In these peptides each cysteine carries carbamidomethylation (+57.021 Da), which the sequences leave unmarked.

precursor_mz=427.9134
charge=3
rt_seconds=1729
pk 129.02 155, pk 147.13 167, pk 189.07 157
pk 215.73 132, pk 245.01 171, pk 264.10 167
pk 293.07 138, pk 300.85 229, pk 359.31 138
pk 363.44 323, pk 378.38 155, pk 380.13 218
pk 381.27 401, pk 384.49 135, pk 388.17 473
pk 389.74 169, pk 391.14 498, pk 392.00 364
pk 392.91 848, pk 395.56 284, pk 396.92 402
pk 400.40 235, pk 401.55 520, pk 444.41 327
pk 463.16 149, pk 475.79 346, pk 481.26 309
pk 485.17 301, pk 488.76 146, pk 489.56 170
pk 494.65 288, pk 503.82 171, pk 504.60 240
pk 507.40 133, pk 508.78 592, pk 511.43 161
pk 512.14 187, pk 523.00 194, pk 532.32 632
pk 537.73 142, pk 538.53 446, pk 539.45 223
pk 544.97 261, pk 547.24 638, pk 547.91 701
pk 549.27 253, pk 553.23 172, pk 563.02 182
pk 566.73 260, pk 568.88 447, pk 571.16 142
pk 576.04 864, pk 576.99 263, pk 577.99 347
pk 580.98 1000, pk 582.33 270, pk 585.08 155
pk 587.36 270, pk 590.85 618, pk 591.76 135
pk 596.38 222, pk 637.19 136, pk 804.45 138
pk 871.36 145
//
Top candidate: TSDGKVITVPHK
Confidence: 99%
Mods: none
Molecular formula: C56H96N16O18
Calculated monoisotopic mass: 1280.7089 Da
Intensity explained: 14%
Bonds covered: 5 of 11
Neutral mass: 1280.718 Da
Annotated peaks:
m/z 129.02: y1-H2O
m/z 147.13: y1
m/z 189.07: b2
m/z 381.27: y3
m/z 401.55: b8++
m/z 547.24: y10++
m/z 590.85: y11++

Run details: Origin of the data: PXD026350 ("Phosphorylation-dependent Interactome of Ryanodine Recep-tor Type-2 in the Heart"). Taxonomy: Mus musculus. Ventricular lysates immunoprecipitated (anti-RyR2, IgG or beads only) on Protein G agarose, SDS-PAGE, lanes cut into 10 slices, in-gel digestion; nanoLC-MS/MS on LTQ Orbitrap Discovery; MaxQuant LFQ and Proteome Discoverer PSM counts. Recorded for this sample: material: heart ventricle lysate. Protease used: trypsin. Measured on LTQ Orbitrap Discovery (CID). MS2 resolution: low (0.5 m/z tolerance).